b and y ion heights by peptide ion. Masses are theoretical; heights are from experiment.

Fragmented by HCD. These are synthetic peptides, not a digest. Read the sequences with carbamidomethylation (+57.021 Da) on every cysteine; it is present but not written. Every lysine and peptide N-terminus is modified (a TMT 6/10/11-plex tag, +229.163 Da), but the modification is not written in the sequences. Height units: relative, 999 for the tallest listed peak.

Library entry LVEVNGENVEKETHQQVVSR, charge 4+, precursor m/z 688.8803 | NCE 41
175.119  200 y1
262.151  110 y2
343.254  360 b1
361.219  120 y3
427.236  70 y7++
442.323  460 b2
460.288  140 y4
571.365  999 b3
588.346  280 y5
670.434  350 b4
716.405  330 y6
720.910  110 y10++
784.477  130 b5
785.431  170 y11++
835.480  160 b11++
841.498  90 b6
853.464  120 y7
891.987  140 y13++
954.512  150 y8
956.508  70 y14++
970.541  120 b7
985.019  100 y15++
1084.584  100 b8

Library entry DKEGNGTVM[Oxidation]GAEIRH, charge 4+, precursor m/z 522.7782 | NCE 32
156.077  100 y1
213.135  10 y3++
277.656  20 y4++
312.178  40 y2
313.174  40 y5++
341.685  70 y6++
345.197  10 b1
351.731  20 b2++
415.203  240 y7++
416.252  60 b3++
425.262  150 y3
444.763  50 b4++
464.737  70 y8++
501.785  90 b5++
530.295  250 b6++
554.305  230 y4
580.819  999 b7++
625.342  100 y5
630.353  689 b8++
645.012  90 b14+++
682.363  500 y6
703.871  40 b9++
732.382  80 b10++
829.398  180 y7
832.422  20 b12++
928.467  10 y8

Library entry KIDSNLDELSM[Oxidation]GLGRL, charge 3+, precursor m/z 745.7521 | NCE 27
288.203  10 y2
294.218  60 b1++
345.224  50 y3
350.760  60 b2++
375.202  10 y7++
408.273  999 b3++
431.744  10 y8++
451.789  60 b4++
458.309  10 y4
508.811  150 b5++
515.330  70 y5
565.353  210 b6++
622.866  649 b7++
662.365  30 y6
687.387  470 b8++
743.930  260 b9++
749.397  120 y7
787.445  90 b10++
860.963  30 b11++
862.482  70 y8
889.474  50 b12++
946.016  30 b13++
991.524  90 y9
1106.551  60 y10
1420.710  80 y13

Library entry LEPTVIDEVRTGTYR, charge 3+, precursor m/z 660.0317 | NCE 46
175.119  999 y1
338.182  110 y2
343.254  659 b1
426.738  210 y7++
439.230  40 y3
472.297  899 b2
491.259  140 y8++
496.251  120 y4
569.350  80 b3
597.299  190 y5
670.397  240 b4
753.899  30 y13++
769.466  90 b5
818.420  10 y14++
882.550  10 b6
997.577  30 b7

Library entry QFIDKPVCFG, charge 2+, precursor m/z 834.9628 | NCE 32
223.108  20 y2
358.229  340 b1
383.138  80 y3
505.297  250 b2
545.837  310 b5++
579.260  80 y5
594.363  70 b6++
618.381  170 b3
643.897  390 b7++
723.913  420 b8++
733.408  939 b4
797.447  250 b9++
936.517  999 y6
1051.544  230 y7
1090.666  130 b5
1164.628  160 y8
1187.719  20 b6
1286.787  50 b7
1311.697  360 y9

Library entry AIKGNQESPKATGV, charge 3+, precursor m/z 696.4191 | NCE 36
175.108  50 y2
301.207  440 b1
386.278  200 b3++
414.291  260 b2
414.789  120 b4++
471.810  440 b5++
535.840  450 b6++
600.361  999 b7++
643.877  739 b8++
704.450  100 y5
801.503  709 y6
837.483  260 y12++
888.535  579 y7
894.025  400 y13++
957.075  430 b12++
1017.578  140 y8
1199.715  90 b7
1286.747  130 b8
1316.701  120 y11

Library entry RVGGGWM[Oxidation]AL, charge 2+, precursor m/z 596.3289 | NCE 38
132.102  444 y1
203.139  469 y2
300.195  37 b4++
328.706  185 b5++
350.174  49 y3
386.271  160 b1
421.745  913 b6++
495.263  999 b7++
530.782  160 b8++
542.361  25 b3
599.383  37 b4
656.404  173 b5
842.483  321 b6
989.519  37 b7

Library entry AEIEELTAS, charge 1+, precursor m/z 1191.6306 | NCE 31
301.207  90 b1
430.250  380 b2
543.334  240 b3
672.377  440 b4
801.419  999 b5
914.503  629 b6
1015.551  420 b7
1086.588  170 b8

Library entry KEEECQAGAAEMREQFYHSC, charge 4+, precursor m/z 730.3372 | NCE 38
179.048  679 y1
266.081  769 y2
294.218  60 b1++
358.739  170 b2++
403.139  320 y3
423.260  250 b3++
487.782  340 b4++
566.203  50 y4
567.797  290 b5++
587.428  50 b1
629.261  80 y9++
631.826  669 b6++
650.326  100 b13+++
667.345  360 b7++
693.340  120 b14+++
695.855  549 b8++
713.271  30 y5
716.471  30 b2
731.374  440 b9++
736.026  999 b15+++
766.893  230 b10++
785.049  739 b16+++
793.330  20 y13++
831.414  230 b11++
839.403  400 b17+++
845.513  30 b3
885.089  20 b18+++
896.934  30 b12++
974.556  40 b4
974.985  20 b13++
1039.506  40 b14++
1103.535  140 b15++
1134.587  20 b5
1177.069  160 b16++
1258.601  50 b17++

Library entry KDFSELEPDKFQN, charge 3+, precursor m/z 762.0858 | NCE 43
133.061  60 y1
261.119  20 y2
294.218  100 b1++
351.731  999 b2++
425.265  180 b3++
468.781  290 b4++
533.303  849 b5++
587.428  160 b1
589.845  200 b6++
654.366  160 b7++
702.455  190 b2
760.406  50 b9++
765.446  160 y4
849.523  50 b3
880.473  80 y5
936.555  60 b4
977.525  180 y6
1065.598  170 b5
1106.568  20 y7
1178.682  60 b6
1307.725  70 b7

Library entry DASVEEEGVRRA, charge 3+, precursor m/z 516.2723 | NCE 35
246.156  110 y2
279.677  999 y5++
344.198  889 y6++
345.197  220 b1
408.720  519 y7++
416.234  160 b2
503.266  899 b3
566.291  180 y10++
601.810  460 y11++
602.335  899 b4
651.330  180 b10++
731.377  829 b5
860.420  500 b6
989.462  160 b7